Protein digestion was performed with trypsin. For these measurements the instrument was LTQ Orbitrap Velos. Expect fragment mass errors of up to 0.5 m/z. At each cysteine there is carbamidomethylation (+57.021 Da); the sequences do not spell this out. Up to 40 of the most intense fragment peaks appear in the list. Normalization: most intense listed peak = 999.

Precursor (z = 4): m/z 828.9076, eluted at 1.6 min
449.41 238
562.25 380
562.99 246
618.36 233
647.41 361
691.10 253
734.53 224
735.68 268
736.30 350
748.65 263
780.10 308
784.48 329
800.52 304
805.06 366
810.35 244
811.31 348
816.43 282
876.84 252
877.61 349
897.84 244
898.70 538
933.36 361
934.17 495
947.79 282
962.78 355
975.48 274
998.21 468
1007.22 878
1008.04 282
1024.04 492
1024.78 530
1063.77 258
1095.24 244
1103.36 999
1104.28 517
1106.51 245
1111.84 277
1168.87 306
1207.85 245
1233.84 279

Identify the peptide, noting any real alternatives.
LKNDFDLDM[Oxidation]PIAEWLDKEPELHEETLR
Estimated confidence: 90%

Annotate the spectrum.
y(7)^2 449.41
y(9)^2 562.25
b(5) 618.36
y(5) 647.41
y(11)^2 691.10
y(12)^2 748.65
y(6) 784.48
y(13)^2 805.06
y(14)^2 897.84
y(15)^2 962.78
b(24)^3 975.48
y(16)^2 998.21
y(25)^3 1024.78
y(18)^2 1103.36
y(9)-NH3 1106.51

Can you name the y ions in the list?
y5, y6, y7, y9, y11, y12, y13, y14, y15, y16, y18 and y25.

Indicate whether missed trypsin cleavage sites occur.
Missed after K2 and K17; count 2.

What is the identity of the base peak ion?
That's y(18)^2 at m/z 1103.36, in other words the last 18 residues (PIAEWLDKEPELHEETLR), charge 2+.

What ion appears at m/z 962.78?
That's y(15)^2 at m/z 962.78, in other words the last 15 residues (EWLDKEPELHEETLR), charge 2+.